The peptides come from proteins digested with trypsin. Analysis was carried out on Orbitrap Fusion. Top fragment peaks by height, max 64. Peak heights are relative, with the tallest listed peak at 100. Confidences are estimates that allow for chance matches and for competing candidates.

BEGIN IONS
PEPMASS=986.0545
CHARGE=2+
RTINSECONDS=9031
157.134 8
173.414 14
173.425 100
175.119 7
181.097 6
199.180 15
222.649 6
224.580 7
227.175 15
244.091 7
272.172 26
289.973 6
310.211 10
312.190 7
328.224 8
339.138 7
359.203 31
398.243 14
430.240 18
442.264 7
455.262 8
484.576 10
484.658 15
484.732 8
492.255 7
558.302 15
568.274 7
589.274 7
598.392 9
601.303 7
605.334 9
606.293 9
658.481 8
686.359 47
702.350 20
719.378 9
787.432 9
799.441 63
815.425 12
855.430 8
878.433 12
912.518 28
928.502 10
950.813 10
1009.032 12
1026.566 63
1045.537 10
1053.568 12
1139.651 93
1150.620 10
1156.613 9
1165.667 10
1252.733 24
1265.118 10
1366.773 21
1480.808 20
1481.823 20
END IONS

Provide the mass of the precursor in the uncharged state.
1970.094 Da, from (m/z − 1.00728) × 2.

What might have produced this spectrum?
#1 LLTYNNILNILQQASPR	0.99

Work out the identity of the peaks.
y(1) = 175.119 | y(2) = 272.172 | y(3) = 359.203 | y(4) = 430.240 | y(5) = 558.302 | y(6) = 686.359 | y(7) = 799.441 | y(8) = 912.518 | y(9) = 1026.566 | y(10) = 1139.651 | y(11) = 1252.733 | y(12) = 1366.773 | y(13) = 1480.808 | b(2) = 227.175 | b(3) = 328.224 | b(5) = 605.334 | b(6) = 719.378 | b(3)-H2O = 310.211 | b(6)-NH3 = 702.350 | b(7)-NH3 = 815.425 | b(8)-NH3 = 928.502 | a(2) = 199.180 | int(NNIL) = 455.262 | y(13) isotope = 1481.823

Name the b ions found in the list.
b2, b3, b5 and b6.

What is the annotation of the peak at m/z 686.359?
m/z 686.359 is y(6): the last 6 residues (QQASPR), charge 1+.

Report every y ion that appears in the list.
y1, y2, y3, y4, y5, y6, y7, y8, y9, y10, y11, y12 and y13.

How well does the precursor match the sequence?
The deviation from the calculated m/z of 986.0547 is -0.2 ppm.